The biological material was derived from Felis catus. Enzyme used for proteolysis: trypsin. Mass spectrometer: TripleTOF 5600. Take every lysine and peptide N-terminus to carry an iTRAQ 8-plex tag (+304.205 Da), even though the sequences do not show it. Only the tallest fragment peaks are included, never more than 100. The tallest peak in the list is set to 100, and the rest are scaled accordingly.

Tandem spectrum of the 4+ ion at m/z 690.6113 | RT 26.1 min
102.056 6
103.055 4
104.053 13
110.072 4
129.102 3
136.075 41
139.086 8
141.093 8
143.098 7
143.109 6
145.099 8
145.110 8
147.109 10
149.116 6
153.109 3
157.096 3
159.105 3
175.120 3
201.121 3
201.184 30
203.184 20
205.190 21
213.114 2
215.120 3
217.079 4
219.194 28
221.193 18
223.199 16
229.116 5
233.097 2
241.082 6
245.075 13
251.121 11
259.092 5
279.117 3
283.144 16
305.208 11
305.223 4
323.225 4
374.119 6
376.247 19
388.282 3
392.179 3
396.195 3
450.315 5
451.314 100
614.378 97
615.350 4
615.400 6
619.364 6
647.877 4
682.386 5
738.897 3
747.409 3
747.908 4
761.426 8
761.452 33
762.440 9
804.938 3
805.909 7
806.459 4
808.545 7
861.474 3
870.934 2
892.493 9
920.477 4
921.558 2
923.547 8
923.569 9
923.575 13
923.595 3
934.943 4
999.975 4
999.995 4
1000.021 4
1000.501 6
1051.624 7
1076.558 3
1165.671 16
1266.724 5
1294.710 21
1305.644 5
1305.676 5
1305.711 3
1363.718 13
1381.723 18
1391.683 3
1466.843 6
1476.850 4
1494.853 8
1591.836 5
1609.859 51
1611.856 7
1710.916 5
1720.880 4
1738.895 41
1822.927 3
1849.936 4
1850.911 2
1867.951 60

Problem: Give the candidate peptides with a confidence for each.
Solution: AKDQNESLDEEMFYK, near certain

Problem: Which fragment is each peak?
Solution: {"y(1)": 451.31, "y(2)": 614.38, "b(11)": 1867.95, "b(9)": 1609.86, "b(10)": 1738.90, "imm Y": 136.08, "y(3)": 761.45, "b(6)": 1294.71, "b(1)": 376.25, "b(7)": 1381.72, "b(5)": 1165.67, "b(7)-H2O": 1363.72, "b(3)": 923.58, "DE internal": 245.08, "imm M": 104.05, "MF-CO internal": 251.12, "y(4)": 892.49, "b(8)": 1494.85, "b(2)": 808.55, "b(4)": 1051.62, "b(12)²⁺ iso1": 1000.50, "imm E": 102.06, "EE-H2O internal": 241.08, "DEE internal": 374.12, "a(8)": 1466.84, "EE internal": 259.09, "b(7)-H2O²⁺": 682.39, "b(9)-H2O": 1591.84, "a(6)": 1266.72, "LD internal": 229.12, "b(10)-H2O": 1720.88, "b(8)²⁺": 747.91, "ES internal": 217.08, "b(12)²⁺": 1000.00, "b(11)-H2O": 1849.94, "p³⁺": 920.48, "MF internal": 279.12, "SL internal": 201.12, "b(11)-NH3": 1850.91}